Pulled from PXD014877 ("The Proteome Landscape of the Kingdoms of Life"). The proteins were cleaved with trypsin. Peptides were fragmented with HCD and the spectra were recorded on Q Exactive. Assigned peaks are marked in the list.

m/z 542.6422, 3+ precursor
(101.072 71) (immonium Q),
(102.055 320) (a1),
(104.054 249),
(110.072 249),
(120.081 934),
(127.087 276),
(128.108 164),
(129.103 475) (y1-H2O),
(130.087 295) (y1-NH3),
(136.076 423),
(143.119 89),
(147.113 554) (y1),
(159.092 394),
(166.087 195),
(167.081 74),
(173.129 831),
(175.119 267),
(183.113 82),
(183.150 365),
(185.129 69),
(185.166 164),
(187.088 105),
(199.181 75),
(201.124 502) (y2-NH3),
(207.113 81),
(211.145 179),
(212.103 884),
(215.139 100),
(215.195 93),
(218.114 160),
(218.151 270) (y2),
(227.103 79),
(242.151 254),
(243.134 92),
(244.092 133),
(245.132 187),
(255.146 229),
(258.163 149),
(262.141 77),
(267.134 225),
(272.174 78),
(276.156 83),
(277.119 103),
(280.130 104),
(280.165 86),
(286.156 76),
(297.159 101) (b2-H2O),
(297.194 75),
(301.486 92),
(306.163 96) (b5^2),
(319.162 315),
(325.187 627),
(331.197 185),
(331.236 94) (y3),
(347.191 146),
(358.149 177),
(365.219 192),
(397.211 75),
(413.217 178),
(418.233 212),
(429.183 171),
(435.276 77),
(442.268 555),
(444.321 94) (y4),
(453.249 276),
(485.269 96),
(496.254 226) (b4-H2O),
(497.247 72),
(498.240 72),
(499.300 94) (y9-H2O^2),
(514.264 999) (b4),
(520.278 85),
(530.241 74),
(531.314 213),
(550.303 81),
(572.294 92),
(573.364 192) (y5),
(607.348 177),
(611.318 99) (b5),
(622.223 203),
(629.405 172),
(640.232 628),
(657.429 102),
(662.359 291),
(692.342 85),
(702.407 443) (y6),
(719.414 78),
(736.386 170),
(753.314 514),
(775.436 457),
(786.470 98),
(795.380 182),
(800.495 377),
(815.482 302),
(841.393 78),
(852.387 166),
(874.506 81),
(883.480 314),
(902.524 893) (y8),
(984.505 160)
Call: EK(cam)AQPLSLEELLAK, tentative / (cam)-EKAQPLSLEELLAK, doubtful
Observed mass: 1624.905 Da